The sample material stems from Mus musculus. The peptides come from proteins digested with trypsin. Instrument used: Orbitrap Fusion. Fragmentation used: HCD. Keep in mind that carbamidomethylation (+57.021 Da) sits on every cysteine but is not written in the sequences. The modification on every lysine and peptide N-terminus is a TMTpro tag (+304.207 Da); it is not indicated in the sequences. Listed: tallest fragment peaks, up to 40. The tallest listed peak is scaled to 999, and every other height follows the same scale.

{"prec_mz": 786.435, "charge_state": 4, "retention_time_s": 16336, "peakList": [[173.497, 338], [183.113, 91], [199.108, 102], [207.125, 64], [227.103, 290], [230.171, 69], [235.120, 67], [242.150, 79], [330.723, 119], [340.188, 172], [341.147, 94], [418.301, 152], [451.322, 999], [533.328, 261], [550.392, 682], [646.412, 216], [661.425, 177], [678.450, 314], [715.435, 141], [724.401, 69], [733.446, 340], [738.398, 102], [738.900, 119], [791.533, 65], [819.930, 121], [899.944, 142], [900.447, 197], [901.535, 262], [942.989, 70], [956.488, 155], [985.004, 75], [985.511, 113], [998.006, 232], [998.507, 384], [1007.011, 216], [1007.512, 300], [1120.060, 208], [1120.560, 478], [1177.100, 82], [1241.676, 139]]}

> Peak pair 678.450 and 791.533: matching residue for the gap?
Here the gap is 113.083, a match for leucine or isoleucine (L/I) with its residue mass of 113.084.

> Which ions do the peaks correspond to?
199.108 int(TP); 207.125 int(PH-CO); 227.103 int(PE); 235.120 int(PH); 242.150 int(LQ); 340.188 int(PEL); 341.147 int(PEN); 418.301 b_1; 451.322 y_1; 533.328 b_2; 550.392 y_2; 646.412 b_3; 661.425 y_3-NH3; 678.450 y_3; 715.435 b_4-H2O; 733.446 b_4; 738.398 b_11^2+; 738.900 b_11^2+ isotope; 791.533 y_4; 819.930 b_12^2+; 899.944 b_13^2+; 900.447 b_13^2+ isotope; 901.535 b_6; 956.488 b_14^2+; 998.006 b_15-H2O^2+; 998.507 b_15-NH3^2+; 1007.011 b_15^2+; 1007.512 b_15^2+ isotope; 1120.060 b_17^2+; 1120.560 b_17^2+ isotope; 1241.676 b_9

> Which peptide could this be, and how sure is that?
IDISPAPENPHYCLTPELLQVK
Confidence in the match: very strong, 99%

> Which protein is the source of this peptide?
Dedicator of cytokinesis protein 7 (Dock7, Q8R1A4), residues 511 to 532.